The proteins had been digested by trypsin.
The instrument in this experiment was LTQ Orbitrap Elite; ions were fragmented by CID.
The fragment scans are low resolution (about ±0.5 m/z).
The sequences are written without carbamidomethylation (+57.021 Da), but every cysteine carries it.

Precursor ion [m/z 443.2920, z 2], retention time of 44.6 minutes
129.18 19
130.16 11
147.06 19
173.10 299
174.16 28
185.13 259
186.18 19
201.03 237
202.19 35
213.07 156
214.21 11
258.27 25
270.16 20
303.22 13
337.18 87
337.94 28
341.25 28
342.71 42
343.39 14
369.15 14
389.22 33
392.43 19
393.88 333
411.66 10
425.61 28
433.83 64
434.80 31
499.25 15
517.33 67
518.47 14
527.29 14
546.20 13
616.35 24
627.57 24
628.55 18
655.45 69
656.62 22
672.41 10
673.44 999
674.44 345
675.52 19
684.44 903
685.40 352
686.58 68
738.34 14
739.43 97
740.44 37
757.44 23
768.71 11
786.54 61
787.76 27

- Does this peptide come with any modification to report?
  The answer is no.

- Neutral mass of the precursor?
  884.569 Da = 2 × (m/z − 1.00728).

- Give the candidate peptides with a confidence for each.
  VLGVKLEK (confidence 0.99)

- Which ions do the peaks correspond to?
  147.06 [y1]; 185.13 [a2]; 213.07 [b2]; 270.16 [b3]; 337.18 [y6^2+]; 341.25 [a4]; 389.22 [y3]; 393.88 [y7^2+]; 517.33 [y4]; 518.47 [y4 isotope]; 616.35 [y5]; 655.45 [y6-18]; 656.62 [y6-18 isotope]; 673.44 [y6]; 674.44 [y6 isotope]; 739.43 [b7]; 740.44 [b7 isotope]; 786.54 [y7]

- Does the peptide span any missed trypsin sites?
  The number of missed sites is 1: after K5.

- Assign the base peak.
  At m/z 673.44: y6, corresponding to the last 6 residues (GVKLEK), charge 1+.

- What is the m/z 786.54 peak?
  Peak at m/z 786.54, assigned y7: the last 7 residues (LGVKLEK), charge 1+.

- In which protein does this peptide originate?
  Germination protein M (HNR31_000457, A0A7V9Z4C2), residues 132 to 139.